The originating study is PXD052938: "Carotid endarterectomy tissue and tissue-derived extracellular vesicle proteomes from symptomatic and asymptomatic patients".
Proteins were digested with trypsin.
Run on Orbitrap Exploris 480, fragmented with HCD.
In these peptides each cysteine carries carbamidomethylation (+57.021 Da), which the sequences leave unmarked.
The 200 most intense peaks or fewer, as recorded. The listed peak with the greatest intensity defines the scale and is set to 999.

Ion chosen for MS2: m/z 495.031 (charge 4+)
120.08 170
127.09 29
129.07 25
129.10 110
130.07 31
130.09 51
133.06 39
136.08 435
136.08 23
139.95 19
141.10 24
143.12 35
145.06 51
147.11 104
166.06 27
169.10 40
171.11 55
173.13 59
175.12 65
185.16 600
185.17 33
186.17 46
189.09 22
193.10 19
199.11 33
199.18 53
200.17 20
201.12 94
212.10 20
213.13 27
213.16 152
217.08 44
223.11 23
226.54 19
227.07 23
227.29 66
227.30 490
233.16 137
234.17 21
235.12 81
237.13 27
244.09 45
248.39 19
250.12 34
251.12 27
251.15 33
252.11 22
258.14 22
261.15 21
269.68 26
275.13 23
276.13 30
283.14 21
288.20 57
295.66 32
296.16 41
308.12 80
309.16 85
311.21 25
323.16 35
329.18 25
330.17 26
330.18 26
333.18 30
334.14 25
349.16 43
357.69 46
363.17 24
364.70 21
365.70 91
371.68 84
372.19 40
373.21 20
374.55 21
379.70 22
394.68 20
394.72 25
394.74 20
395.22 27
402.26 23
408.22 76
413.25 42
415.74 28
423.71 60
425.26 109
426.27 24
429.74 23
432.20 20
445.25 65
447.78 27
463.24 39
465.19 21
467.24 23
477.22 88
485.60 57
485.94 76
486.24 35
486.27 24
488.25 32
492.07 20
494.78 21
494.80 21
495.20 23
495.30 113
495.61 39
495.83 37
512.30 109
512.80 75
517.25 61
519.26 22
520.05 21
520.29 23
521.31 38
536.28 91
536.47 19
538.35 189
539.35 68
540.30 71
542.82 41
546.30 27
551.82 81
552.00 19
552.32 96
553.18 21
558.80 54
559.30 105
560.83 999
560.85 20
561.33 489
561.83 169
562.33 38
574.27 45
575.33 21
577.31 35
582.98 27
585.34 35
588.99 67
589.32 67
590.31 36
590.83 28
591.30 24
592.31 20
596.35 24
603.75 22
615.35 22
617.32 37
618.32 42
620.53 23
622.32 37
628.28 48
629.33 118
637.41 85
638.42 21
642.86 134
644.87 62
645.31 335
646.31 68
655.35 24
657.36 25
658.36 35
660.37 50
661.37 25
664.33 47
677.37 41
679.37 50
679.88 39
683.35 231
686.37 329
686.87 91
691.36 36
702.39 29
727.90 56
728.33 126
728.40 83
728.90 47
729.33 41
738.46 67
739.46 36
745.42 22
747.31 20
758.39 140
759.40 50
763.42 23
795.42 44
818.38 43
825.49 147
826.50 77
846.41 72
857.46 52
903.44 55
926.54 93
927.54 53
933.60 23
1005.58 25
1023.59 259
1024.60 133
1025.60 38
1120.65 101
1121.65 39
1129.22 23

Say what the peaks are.
175.12 y1, 185.16 a2, 186.17 a2 isotope, 213.13 y3++, 213.16 b2, 269.68 y4++, 288.20 y2, 296.16 internal PPT, 349.16 internal PHN, 413.25 y7++, 425.26 y3, 426.27 y3 isotope, 512.30 y9++, 512.80 y9++ isotope, 517.25 internal PHNPA, 521.31 y4-NH3, 538.35 y4, 539.35 y4 isotope, 546.30 y15+++, 551.82 y10-H2O++, 552.32 y10-H2O++ isotope, 560.83 y10++, 561.33 y10++ isotope, 561.83 y10++ 2nd isotope, 562.33 y10++ 3rd isotope, 575.33 b6, 588.99 y17+++, 589.32 y17+++ isotope, 596.35 y11++, 637.41 y5, 638.42 y5 isotope, 644.87 y12++, 738.46 y6, 739.46 y6 isotope, 825.49 y7, 826.50 y7 isotope, 857.46 b9, 926.54 y8, 927.54 y8 isotope, 1005.58 y9-H2O, 1023.59 y9, 1024.60 y9 isotope, 1025.60 y9 2nd isotope, 1120.65 y10, 1121.65 y10 isotope

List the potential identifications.
VLGAPHNPAPPTSTVIHIR
How sure: 99%
Alternative assignments: n/a